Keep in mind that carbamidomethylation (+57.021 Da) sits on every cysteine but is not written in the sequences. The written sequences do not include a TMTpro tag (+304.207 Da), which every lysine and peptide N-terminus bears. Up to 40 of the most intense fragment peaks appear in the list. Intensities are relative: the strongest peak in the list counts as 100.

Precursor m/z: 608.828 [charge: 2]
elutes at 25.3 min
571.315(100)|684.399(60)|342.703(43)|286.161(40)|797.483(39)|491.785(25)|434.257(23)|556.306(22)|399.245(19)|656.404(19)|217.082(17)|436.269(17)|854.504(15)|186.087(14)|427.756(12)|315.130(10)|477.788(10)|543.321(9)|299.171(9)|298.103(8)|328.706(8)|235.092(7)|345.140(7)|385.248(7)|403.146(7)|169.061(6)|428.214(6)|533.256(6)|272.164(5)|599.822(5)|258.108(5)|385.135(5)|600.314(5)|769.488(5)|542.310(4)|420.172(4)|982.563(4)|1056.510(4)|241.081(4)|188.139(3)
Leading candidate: EHIIGQES
Certainty: 99%
Mods: only the fixed ones | Molecular formula: C46[13C]7H86N12[15N]2O18 | Intensity explained: 73% | Bond coverage: 7 of 7 | Protein match: Mitochondrial disaggregase (Clpb, Q60649) | Position in protein: 315-322 | Organism: Mus musculus | Cleavage: one end was not made by the enzyme
What each peak is: 186.087 [int GQ] | 217.082 [y2-H2O] | 235.092 [y2] | 258.108 [int QE] | 299.171 [int IGQ] | 315.130 [int GQE] | 345.140 [y3-H2O] | 399.245 [b4^2] | 403.146 [y4-NH3] | 420.172 [y4] | 427.756 [b5^2] | 428.214 [int IGQE] | 434.257 [b1] | 491.785 [b6^2] | 533.256 [y5] | 543.321 [a2] | 556.306 [b7^2] | 571.315 [b2] | 599.822 [prec-H2O^2] | 600.314 [prec-NH3^2] | 656.404 [a3] | 684.399 [b3] | 769.488 [a4] | 797.483 [b4] | 854.504 [b5] | 982.563 [b6]

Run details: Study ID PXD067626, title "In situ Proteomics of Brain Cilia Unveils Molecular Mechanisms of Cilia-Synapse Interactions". Sample species: Mus musculus. Conditions of this sample: extract: streptavidin-enriched biotinylated proteins; fraction: fraction 1. The digest was prepared with trypsin. Fragmentation method: HCD.